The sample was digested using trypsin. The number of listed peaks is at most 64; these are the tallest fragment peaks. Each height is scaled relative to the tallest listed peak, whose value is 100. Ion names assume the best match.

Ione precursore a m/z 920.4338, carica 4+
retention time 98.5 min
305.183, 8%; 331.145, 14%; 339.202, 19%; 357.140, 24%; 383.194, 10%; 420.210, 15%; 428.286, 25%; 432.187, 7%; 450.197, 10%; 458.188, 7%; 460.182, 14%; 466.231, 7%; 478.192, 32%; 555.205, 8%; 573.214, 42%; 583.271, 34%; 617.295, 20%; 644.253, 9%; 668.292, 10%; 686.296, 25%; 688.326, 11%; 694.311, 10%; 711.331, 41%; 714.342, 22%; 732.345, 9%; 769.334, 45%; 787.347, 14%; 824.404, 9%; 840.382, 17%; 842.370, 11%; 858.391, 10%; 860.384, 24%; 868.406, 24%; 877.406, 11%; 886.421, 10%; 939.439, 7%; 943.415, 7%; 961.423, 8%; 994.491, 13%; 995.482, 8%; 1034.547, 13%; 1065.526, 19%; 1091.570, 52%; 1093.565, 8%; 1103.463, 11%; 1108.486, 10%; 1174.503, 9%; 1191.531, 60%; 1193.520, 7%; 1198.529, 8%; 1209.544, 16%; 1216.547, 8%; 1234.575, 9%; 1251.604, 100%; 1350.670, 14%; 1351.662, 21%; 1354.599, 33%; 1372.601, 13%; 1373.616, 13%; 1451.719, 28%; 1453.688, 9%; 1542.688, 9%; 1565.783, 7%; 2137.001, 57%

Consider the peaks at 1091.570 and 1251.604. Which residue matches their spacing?
Gap 160.034: cysteine (C) with carbamidomethylation, residue mass 160.031.

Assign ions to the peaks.
305.18: y(3)
420.21: y(4)
583.27: y(5)
711.33: y(6)
824.40: y(7)
1034.55: y(9)
1091.57: y(10)
1251.60: y(11)
1350.67: y(12)
1451.72: y(13)
2137.00: y(20)
478.19: b(5)
860.38: b(9)
961.42: b(10)
1108.49: b(11)
1209.54: b(12)
1372.60: b(13)
1542.69: b(15)
694.31: y(6)-NH3
1234.58: y(11)-NH3
617.30: y(11)-H2O(2+)
939.44: y(17)-H2O(2+)
460.18: b(5)-H2O
842.37: b(9)-H2O
943.42: b(10)-H2O
1191.53: b(12)-H2O
1354.60: b(13)-H2O
450.20: a(5)
331.15: internal C(cam)GL
339.20: internal PIQ
357.14: internal PSGD
383.19: internal PEGV
458.19: internal PSGDT
573.21: internal PSGDTD
688.33: internal PIQYDA
1351.66: y(12) iso1
1373.62: b(13) iso1

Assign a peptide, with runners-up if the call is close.
AGDSFPEGVTFTYVAPSGDTDLTVC(cam)GLPIQYDASK
Match probability: 99%